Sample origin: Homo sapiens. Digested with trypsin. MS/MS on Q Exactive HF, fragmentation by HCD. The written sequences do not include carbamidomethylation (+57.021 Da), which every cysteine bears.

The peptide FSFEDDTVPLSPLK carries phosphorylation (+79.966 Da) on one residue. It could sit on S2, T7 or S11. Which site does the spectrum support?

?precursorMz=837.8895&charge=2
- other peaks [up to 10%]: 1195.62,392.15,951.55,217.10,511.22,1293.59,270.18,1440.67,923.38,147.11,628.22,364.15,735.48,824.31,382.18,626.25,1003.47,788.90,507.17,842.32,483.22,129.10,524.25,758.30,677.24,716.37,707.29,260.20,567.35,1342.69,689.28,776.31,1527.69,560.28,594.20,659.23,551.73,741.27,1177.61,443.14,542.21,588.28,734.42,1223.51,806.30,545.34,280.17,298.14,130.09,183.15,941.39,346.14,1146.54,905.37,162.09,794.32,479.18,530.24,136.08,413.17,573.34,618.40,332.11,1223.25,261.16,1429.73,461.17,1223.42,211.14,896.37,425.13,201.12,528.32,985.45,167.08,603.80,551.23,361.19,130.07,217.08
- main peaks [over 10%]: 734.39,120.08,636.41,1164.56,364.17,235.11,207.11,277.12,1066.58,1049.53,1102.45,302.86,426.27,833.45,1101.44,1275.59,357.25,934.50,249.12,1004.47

It sits on S11: FSFEDDTVPLS[Phospho]PLK. A modification at S11 accounts for y6 at 734.39, y7 at 833.45 and b7 at 842.32, whereas one at T7 does not. S11 fits b2 at 235.11, y6 at 734.39 and y10 at 1164.56; the alternative, S2, fails to.

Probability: 99%
Fragment assignments: immonium F = 120.08 | y1-H2O = 129.10 | y1-NH3 = 130.09 | y1 = 147.11 | internal PL-CO = 183.15 | internal TV = 201.12 | a2 = 207.11 | internal PL = 211.14 | internal DT = 217.08 | b2-H2O = 217.10 | b2 = 235.11 | internal FE-CO = 249.12 | y2 = 260.20 | internal FE = 277.12 | internal DDT = 332.11 | internal SFE-H2O = 346.14 | y3 = 357.25 | internal SFE = 364.15 | b3-H2O = 364.17 | b3 = 382.18 | internal FED = 392.15 | y4-H3PO4 = 426.27 | internal SFED = 479.18 | a4 = 483.22 | internal FEDD = 507.17 | b4 = 511.22 | y4 = 524.25 | internal PLS[Phospho]PL = 588.28 | b5 = 626.25 | y6-H3PO4 = 636.41 | y6-H2O = 716.37 | y6 = 734.39 | y7-H3PO4 = 735.48 | b6 = 741.27 | precursor-H3PO4++ = 788.90 | b7-H2O = 824.31 | y7 = 833.45 | b7 = 842.32 | b8-H2O = 923.38 | y8 = 934.50 | b8 = 941.39 | y9-H3PO4 = 951.55 | y9 = 1049.53 | y10-H3PO4 = 1066.58 | y10-H2O = 1146.54 | y10 = 1164.56 | y11-H3PO4 = 1195.62 | y11-H2O = 1275.59 | y11 = 1293.59 | y12-H3PO4 = 1342.69 | y13-H3PO4 = 1429.73 | y12 = 1440.67 | y13 = 1527.69